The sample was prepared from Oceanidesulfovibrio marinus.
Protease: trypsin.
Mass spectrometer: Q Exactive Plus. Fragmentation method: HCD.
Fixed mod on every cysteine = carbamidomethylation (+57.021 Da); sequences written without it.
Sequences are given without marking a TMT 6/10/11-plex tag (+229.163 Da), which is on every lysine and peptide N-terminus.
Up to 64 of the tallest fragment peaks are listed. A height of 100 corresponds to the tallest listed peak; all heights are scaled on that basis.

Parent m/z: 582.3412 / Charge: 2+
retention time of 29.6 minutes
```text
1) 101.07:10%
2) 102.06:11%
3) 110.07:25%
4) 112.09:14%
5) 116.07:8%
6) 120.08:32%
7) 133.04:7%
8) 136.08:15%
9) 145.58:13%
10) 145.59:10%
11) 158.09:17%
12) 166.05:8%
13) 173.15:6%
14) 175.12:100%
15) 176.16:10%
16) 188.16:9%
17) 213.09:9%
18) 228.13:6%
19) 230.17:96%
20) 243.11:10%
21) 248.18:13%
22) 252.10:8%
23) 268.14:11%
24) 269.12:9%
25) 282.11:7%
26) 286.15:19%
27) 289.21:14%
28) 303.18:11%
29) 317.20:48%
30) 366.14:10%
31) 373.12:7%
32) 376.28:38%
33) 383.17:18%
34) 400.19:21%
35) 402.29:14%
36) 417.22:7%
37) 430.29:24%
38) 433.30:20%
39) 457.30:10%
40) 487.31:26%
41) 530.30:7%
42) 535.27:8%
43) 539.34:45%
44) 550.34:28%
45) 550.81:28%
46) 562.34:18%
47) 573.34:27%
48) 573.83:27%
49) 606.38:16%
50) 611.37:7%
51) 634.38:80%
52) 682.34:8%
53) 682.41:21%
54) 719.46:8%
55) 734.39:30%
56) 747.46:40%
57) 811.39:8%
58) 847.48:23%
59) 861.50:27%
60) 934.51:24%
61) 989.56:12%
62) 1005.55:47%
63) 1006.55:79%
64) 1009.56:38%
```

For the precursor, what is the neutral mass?
Evaluating 2 × (m/z − 1.00728) gives 1162.668 Da.

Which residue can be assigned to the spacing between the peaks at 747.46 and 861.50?
Gap: 114.04 | Match: asparagine (N) | Residue mass: 114.04

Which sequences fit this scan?
SIGFINQR
Certainty: 99%

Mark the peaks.
175.12 -> y1, 303.18 -> y2, 417.22 -> y3, 530.30 -> y4, 734.39 -> y6, 847.48 -> y7, 317.20 -> b1, 430.29 -> b2, 487.31 -> b3, 634.38 -> b4, 747.46 -> b5, 861.50 -> b6, 989.56 -> b7, 158.09 -> y1-NH3, 286.15 -> y2-NH3, 400.19 -> y3-NH3, 289.21 -> a1, 402.29 -> a2, 606.38 -> a4, 719.46 -> a5, 573.34 -> prec-H2O++, 228.13 -> internal-IN, 243.11 -> internal-NQ, 101.07 -> immonium Q, 112.09 -> immonium R-NH3, 120.08 -> immonium F, 230.17 -> cleaved tag, 573.83 -> prec-H2O++ 13C

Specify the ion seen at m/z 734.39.
That's y6 at m/z 734.39, in other words the last 6 residues (GFINQR), charge 1+.

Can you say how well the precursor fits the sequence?
That is an error of +1.5 ppm, since the calculated m/z is 582.3403.

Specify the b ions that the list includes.
b1, b2, b3, b4, b5, b6 and b7.